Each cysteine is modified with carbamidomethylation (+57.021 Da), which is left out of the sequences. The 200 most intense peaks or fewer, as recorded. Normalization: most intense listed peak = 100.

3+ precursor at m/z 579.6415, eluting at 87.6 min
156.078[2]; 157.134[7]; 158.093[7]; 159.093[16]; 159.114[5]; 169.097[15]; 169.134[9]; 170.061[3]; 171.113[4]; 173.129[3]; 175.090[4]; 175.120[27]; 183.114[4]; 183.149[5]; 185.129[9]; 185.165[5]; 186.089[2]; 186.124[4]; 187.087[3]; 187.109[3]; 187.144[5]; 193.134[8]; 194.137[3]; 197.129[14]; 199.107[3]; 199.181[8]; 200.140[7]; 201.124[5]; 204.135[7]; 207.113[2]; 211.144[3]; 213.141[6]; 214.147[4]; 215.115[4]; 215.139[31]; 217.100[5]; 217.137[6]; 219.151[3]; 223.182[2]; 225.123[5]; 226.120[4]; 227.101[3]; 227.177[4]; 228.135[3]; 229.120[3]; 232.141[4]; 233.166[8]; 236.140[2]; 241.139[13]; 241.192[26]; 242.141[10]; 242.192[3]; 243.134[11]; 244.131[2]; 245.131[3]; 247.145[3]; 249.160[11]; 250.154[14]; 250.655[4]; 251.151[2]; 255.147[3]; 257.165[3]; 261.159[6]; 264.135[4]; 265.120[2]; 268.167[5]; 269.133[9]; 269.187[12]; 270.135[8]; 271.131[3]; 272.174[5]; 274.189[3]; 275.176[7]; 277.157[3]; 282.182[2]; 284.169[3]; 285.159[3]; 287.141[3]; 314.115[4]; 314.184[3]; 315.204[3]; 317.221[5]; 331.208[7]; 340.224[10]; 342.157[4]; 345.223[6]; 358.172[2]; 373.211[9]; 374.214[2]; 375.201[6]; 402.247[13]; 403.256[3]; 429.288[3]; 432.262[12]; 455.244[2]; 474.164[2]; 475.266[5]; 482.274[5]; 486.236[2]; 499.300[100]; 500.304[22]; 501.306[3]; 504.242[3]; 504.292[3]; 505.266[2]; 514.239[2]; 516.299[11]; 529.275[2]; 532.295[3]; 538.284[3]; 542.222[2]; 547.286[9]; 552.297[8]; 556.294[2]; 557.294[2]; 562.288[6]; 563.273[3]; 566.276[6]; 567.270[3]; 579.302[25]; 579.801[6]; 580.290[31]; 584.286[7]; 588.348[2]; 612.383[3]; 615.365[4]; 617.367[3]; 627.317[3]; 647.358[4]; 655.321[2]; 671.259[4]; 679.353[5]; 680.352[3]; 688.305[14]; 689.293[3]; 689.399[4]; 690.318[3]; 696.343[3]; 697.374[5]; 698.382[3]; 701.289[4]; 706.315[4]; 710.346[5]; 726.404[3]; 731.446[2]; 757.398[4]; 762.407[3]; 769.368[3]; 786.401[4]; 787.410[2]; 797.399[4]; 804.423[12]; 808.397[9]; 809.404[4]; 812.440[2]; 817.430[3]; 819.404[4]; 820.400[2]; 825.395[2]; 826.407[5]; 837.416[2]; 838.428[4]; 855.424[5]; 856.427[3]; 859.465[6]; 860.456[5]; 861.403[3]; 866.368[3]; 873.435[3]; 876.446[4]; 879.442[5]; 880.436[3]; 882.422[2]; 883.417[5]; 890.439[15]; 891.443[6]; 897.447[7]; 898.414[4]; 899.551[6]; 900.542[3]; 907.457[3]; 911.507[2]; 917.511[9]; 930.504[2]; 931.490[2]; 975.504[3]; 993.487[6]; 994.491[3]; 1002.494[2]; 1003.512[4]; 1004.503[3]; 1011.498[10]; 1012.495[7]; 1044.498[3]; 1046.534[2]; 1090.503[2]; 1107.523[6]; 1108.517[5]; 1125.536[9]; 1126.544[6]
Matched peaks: 175.120 -> y1+; 232.141 -> y2+; 331.208 -> y3+; 402.247 -> y4+; 499.300 -> y5+; 250.154 -> y5++; 612.383 -> y6+; 911.507 -> y9+; 243.134 -> b2+; 584.286 -> b5+; 697.374 -> b6+; 826.407 -> b7+; 897.447 -> b8+; 1011.498 -> b9+; 1125.536 -> b10+; 563.273 -> b10++; 158.093 -> y1-NH3+; 215.115 -> y2-NH3+; 314.184 -> y3-NH3+; 482.274 -> y5-NH3+; 225.123 -> b2-H2O+; 566.276 -> b5-H2O+; 679.353 -> b6-H2O+; 808.397 -> b7-H2O+; 879.442 -> b8-H2O+; 993.487 -> b9-H2O+; 1107.523 -> b10-H2O+; 215.139 -> a2+; 556.294 -> a5+; 228.135 -> internal AVG; 268.167 -> internal PAV; 282.182 -> internal LPA; 342.157 -> internal GFH; 455.244 -> internal IGFH; 250.655 -> y5++ 13C; 500.304 -> y5+ 13C; 501.306 -> y5+ 13C2; 680.352 -> b6-H2O+ 13C; 698.382 -> b6+ 13C; 809.404 -> b7-H2O+ 13C; 994.491 -> b9-H2O+ 13C; 1012.495 -> b9+ 13C; 1108.517 -> b10-H2O+ 13C; 1126.544 -> b10+ 13C
First choice: EIGFHLEANNLPAVGR 99%
Molecular formula: C77H121N23O23
Precursor error: +1.2 ppm
Explained intensity: 34%
From protein: Gamma-soluble NSF attachment protein (A0A8R1WPC6)
Location: 179-194
Residues the ladder does not order: E1-I2, G3-H5

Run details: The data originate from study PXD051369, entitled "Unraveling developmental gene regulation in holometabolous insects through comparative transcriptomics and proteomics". Sample origin: Bombyx mori. The protein sample was treated with trypsin for digestion. Tandem mass spectra were obtained on Orbitrap Exploris 480 by means of HCD fragmentation.